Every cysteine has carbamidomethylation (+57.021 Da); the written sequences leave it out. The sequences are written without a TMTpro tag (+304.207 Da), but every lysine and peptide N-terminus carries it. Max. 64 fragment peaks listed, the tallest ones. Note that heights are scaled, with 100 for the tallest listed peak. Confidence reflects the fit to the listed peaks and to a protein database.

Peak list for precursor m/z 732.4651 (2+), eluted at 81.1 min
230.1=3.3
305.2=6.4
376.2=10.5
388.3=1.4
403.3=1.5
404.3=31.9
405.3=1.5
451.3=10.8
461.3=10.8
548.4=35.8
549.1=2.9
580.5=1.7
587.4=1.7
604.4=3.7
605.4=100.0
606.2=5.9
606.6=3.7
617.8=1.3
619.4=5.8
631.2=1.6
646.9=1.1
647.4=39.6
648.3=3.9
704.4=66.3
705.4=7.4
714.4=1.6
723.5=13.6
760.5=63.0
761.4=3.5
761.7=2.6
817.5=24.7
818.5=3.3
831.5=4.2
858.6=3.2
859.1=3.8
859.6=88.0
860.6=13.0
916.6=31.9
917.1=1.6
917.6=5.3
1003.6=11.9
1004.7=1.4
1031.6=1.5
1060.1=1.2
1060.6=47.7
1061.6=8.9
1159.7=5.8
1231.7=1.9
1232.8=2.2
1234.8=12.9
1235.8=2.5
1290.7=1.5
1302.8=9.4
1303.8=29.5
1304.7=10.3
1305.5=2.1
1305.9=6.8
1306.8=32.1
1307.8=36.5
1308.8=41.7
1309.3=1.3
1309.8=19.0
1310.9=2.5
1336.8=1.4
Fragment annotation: a1 = 376.2, b1 = 404.3, b1 M+1 = 405.3, y1 = 451.3, b2 = 461.3, y2 = 548.4, y3-H2O = 587.4, y3 = 605.4, y3 M+1 = 606.2, a3 = 619.4, b3 = 647.4, b3 M+1 = 648.3, y4 = 704.4, y4 M+1 = 705.4, prec-H2O(2+) = 723.5, b4 = 760.5, b4 M+1 = 761.4, y5 = 817.5, y5 M+1 = 818.5, a5 = 831.5, b5 = 859.6, b5 M+1 = 860.6, b6 = 916.6, y6 = 1003.6, y6 M+1 = 1004.7, y7 = 1060.6, y7 M+1 = 1061.6
Sequence: VGWIVGPK
P(correct): 99%
Mods: only the fixed ones; Molecular formula: C58[13C]14H116N12[15N]4O15; Calculated mass: 1462.9157 Da; Precursor error: -0.0 ppm; Share of listed intensity explained: 71%; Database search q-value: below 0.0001; Residues the ladder does not order: none

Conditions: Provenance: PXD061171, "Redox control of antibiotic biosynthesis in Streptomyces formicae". organism=Streptomyces formicae. Sample details: material: whole-cell biomass; medium: SFM agar; time: 5 days growth. Proteolytic enzyme: trypsin. The spectra come from Orbitrap Eclipse, and fragmentation was by CID. MS2 resolution: low (0.5 m/z tolerance).